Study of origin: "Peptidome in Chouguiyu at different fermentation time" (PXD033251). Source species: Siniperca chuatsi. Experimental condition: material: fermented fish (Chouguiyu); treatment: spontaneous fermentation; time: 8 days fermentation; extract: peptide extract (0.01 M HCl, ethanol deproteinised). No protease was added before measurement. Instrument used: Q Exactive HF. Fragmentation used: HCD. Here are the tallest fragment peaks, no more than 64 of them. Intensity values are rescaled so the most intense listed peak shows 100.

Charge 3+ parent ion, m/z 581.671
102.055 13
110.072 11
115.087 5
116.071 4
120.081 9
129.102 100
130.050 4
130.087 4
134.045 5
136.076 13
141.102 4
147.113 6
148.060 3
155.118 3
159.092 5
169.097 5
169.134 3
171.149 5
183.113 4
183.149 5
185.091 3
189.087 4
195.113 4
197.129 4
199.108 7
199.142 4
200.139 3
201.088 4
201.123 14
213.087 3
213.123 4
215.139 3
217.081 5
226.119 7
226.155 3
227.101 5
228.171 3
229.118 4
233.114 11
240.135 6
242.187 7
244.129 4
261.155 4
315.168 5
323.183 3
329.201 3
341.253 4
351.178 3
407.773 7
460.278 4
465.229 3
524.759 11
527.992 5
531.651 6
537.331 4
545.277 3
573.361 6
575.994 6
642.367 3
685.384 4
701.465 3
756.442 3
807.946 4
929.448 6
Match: KADKEIEDLKIKVVD, 99%
Modifications: none | Formula: C77H135N19O26 | Monoisotopic mass: 1741.9826 Da | Intensity explained: 21% | Backbone bonds with an ion: 10 of 14 | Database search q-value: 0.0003 | Source protein: Troponin I (B9VJM2) | Protein positions: 84-98 | Measured neutral mass: 1741.991 Da
Peak identities:
102.055 13 imm. E
110.072 11 ?
115.087 5 ?
116.071 4 ?
120.081 9 ?
129.102 100 ?
130.050 4 ?
130.087 4 ?
134.045 5 y1
136.076 13 ?
141.102 4 ?
147.113 6 ?
148.060 3 ?
155.118 3 ?
159.092 5 ?
169.097 5 ?
169.134 3 ?
171.149 5 ?
183.113 4 b2-NH3
183.149 5 ?
185.091 3 ?
189.087 4 ?
195.113 4 ?
197.129 4 ?
199.108 7 ?
199.142 4 ?
200.139 3 b2
201.088 4 ?
201.123 14 ?
213.087 3 ?
213.123 4 ?
215.139 3 ?
217.081 5 ?
226.119 7 ?
226.155 3 ?
227.101 5 ?
228.171 3 ?
229.118 4 ?
233.114 11 y2
240.135 6 ?
242.187 7 ?
244.129 4 ?
261.155 4 ?
315.168 5 b3
323.183 3 ?
329.201 3 ?
341.253 4 ?
351.178 3 ?
407.773 7 y7^2
460.278 4 y4
465.229 3 b8^2
524.759 11 ?
527.992 5 ?
531.651 6 ?
537.331 4 ?
545.277 3 ?
573.361 6 y5
575.994 6 precursor-NH3^3
642.367 3 b11^2
685.384 4 b6
701.465 3 y6
756.442 3 ?
807.946 4 y14^2
929.448 6 b8